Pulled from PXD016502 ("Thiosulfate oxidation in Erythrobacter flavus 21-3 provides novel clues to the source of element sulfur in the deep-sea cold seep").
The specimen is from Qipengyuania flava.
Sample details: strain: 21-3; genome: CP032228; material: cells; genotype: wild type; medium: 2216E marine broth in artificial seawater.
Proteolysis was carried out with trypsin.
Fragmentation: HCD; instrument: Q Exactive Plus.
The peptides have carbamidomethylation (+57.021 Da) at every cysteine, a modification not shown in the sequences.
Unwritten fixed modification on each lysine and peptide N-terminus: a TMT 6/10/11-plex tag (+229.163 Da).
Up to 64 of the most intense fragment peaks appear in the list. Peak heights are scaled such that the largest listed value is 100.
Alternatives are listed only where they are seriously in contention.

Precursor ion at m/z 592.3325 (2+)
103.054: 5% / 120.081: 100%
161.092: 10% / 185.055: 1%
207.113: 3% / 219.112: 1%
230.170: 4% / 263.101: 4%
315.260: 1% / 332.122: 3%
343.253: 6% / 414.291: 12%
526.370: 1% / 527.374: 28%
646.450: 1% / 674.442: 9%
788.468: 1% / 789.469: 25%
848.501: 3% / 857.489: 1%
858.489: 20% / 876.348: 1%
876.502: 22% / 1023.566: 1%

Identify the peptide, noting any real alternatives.
LALFDSFAA
Estimated probability: 99%

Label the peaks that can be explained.
120.08 = imm F, 161.09 = y2, 219.11 = internal-FA, 230.17 = tag ion, 263.10 = internal-FD, 315.26 = a1, 343.25 = b1, 414.29 = b2, 527.37 = b3, 646.45 = a4, 674.44 = b4, 789.47 = b5, 848.50 = a6, 858.49 = b6-H2O, 876.50 = b6, 1023.57 = b7

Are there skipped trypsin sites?
Missed sites: 0.